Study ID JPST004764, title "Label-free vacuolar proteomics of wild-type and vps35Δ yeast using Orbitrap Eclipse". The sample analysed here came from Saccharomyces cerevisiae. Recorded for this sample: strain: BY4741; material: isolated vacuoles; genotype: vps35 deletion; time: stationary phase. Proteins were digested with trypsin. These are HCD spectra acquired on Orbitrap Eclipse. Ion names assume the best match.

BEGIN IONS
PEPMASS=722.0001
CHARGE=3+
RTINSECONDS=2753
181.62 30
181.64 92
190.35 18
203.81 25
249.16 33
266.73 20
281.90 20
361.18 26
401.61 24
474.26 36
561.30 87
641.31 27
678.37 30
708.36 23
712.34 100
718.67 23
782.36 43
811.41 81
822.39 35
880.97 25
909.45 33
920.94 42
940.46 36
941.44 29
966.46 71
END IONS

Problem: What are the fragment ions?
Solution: 361.18 (y3), 474.26 (y4), 561.30 (y5), 708.36 (y6), 909.45 (y8), 966.46 (y9), 641.31 (b5), 712.34 (b6), 811.41 (b7), 940.46 (b8)

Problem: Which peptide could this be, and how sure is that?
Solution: FHLDQAVEEEGSNFSLGER
Certainty: 0.99

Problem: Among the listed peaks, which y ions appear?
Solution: y3, y4, y5, y6, y8 and y9.

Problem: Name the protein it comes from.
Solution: Oligomycin resistance ATP-dependent permease YOR1 (YOR1, P53049), residues 1354 to 1372.